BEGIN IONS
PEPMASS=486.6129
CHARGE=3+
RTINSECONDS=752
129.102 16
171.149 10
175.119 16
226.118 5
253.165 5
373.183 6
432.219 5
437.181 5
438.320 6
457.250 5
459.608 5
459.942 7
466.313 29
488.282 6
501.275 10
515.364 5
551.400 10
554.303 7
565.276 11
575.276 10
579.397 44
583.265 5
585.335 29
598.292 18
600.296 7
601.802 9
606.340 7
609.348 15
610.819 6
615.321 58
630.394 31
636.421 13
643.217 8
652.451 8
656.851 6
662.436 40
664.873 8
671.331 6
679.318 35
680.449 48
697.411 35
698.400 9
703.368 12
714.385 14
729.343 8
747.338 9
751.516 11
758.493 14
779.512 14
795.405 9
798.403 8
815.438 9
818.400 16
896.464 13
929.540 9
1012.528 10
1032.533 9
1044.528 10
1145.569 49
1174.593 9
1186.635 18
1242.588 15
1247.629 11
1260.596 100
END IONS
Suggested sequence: IRPVLTVNKM[+15.9949]DR
Match probability: 99%
Bonds covered: 7 of 11 | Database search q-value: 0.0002 | Protein: Elongation factor Tu, chloroplastic (CHLRE_12g516200v5, A8JHX9) | Location: 151-162 | Neutral mass: 1456.817 Da
Ions assigned:
615.321 y5-CH4SO
680.449 b6
579.397 b5
662.436 b6-H2O
679.318 y5
466.313 b4
175.119 y1
779.512 b7
714.385 y6-CH4SO
751.516 a7
565.276 y4
501.275 y4-CH4SO
551.400 a5
815.438 y7-CH4SO
652.451 a6
373.183 y3-CH4SO
438.320 a4
437.181 y3
253.165 b2-NH3
Another precursor seems to contribute: VVDTMTDAPRPTR (3+, m/z 486.92): y6 697.411, y9 1044.528, y10 1145.569, y11 1260.596

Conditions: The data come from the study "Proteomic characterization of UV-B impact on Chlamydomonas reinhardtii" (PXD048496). In terms of species, the sample is from Chlamydomonas reinhardtii. Sample details: material: cells, membrane-enriched pellet; treatment: UV-B; time: 16 h; medium: High Salt Medium. Cleaved with trypsin. The mass spectrometer used for acquisition was Q Exactive HF.